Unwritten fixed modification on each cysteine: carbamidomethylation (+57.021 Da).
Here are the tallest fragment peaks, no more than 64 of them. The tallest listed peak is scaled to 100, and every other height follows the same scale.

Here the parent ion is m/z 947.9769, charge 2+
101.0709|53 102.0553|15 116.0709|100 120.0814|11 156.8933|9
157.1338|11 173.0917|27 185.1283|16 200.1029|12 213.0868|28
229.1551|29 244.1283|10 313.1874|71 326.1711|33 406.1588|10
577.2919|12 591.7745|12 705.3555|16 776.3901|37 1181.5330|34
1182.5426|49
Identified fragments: 116.0709 is y1 +P, 229.1551 is y2 +L, 185.1283 is b2 +LA, 313.1874 is b3 +Q, 577.2919 is b5 +YT, 705.3555 is b7 +GA, 776.3901 is b8 +A, 1181.5330 is b11 +FEE, 157.1338 is a2, 173.0917 is internal TA, 200.1029 is internal AQ, 244.1283 is internal TAA, 406.1588 is internal FEE, 101.0709 is Q immonium, 102.0553 is E immonium, 120.0814 is F immonium, 1182.5426 is b11 M+1
Proposed peptide: LAQYTGAAFEELETAALP
Match confidence: 90%
Modifications: none
Elemental formula: C86H131N19O29
Calculated monoisotopic mass: 1893.9360 Da
Precursor mass error: +1.7 ppm
Observed mass: 1893.939 Da
Residues the ladder does not order: L1-A2, Y4-T5, G6-A7, F9-E11, L12-A16

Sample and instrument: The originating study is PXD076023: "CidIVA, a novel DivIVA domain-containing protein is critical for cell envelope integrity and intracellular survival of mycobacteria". The sample: organism: Mycobacterium smegmatis; material: cell lysate immunoprecipitate; treatment: anti-FLAG pull-down; time: 12 h growth. Proteins were cut into peptides with trypsin. Setup: orbitrap, HCD.